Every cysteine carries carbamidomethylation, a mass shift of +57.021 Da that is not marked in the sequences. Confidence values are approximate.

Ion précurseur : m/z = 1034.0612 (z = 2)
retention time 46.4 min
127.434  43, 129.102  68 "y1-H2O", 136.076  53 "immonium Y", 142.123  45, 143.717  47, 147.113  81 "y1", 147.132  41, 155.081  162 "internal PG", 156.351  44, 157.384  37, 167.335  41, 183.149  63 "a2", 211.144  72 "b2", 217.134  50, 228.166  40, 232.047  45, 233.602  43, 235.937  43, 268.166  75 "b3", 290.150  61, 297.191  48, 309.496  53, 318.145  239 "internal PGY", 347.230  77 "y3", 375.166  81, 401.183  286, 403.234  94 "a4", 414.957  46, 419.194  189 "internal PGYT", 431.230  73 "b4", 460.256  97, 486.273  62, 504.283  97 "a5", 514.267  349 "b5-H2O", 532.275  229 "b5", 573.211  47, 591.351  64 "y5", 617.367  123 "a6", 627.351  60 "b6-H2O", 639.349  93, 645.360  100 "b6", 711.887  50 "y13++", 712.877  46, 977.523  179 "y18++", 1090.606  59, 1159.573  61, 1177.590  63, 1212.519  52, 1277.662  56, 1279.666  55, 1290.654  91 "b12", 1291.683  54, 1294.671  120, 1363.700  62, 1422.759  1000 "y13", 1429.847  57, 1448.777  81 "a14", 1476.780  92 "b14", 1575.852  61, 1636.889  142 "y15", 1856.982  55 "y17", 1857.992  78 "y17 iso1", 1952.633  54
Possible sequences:
#1 IPGYTIPVANIEVSPFTVK + a sodium ion in place of a proton (+21.982 Da) (site open) | strong
Observed mass: 2066.108 Da

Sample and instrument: Proteolytic enzyme: trypsin. The peptides were measured on Q Exactive.